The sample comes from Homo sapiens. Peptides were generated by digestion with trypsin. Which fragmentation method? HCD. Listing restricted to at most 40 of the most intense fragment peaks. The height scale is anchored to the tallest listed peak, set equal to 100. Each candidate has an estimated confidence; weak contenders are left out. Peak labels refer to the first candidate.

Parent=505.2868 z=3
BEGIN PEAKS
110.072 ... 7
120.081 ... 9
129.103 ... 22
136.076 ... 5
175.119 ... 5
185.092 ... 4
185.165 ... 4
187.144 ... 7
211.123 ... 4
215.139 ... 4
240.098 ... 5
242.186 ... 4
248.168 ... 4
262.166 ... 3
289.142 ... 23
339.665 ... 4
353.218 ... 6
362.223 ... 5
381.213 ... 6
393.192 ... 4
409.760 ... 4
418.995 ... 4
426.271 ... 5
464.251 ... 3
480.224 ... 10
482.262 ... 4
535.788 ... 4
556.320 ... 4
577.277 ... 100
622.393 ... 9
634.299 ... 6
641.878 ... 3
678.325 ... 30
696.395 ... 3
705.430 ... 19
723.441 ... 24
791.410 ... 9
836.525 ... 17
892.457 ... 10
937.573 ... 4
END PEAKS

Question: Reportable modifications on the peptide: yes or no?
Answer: No, there is none to report.

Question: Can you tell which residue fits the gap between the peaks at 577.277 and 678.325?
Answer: It works out to 101.048, which fits threonine (T) (residue mass 101.048).

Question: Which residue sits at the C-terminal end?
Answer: Arginine, written R.

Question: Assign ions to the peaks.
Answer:
175.119  y1+ +R
393.192  y3+ +SM
480.224  y4+ +S
577.277  y5+ +P
289.142  y5++
678.325  y6+ +T
339.665  y6++
791.410  y7+ +I
892.457  y8+ +T
242.186  b2+ +KL
426.271  b4+ +PS
262.166  b5++ +P
622.393  b6+ +V
723.441  b7+ +T
362.223  b7++
836.525  b8+ +I
937.573  b9+ +T
535.788  y10-H2O++
705.430  b7-H2O+
353.218  b7-H2O++
409.760  b8-H2O++
185.092  int(PS)
187.144  int(TI-CO)
215.139  int(TI)
381.213  int(PSPV)
482.262  int(PSPVT)

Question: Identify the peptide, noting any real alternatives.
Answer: KLPSPVTITPSSMR (high, 99%)

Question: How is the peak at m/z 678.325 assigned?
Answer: You are looking at y6+ at m/z 678.325, which corresponds to the last 6 residues (TPSSMR), charge 1+.

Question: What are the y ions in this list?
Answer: y1, y3, y4, y5, y6, y7 and y8.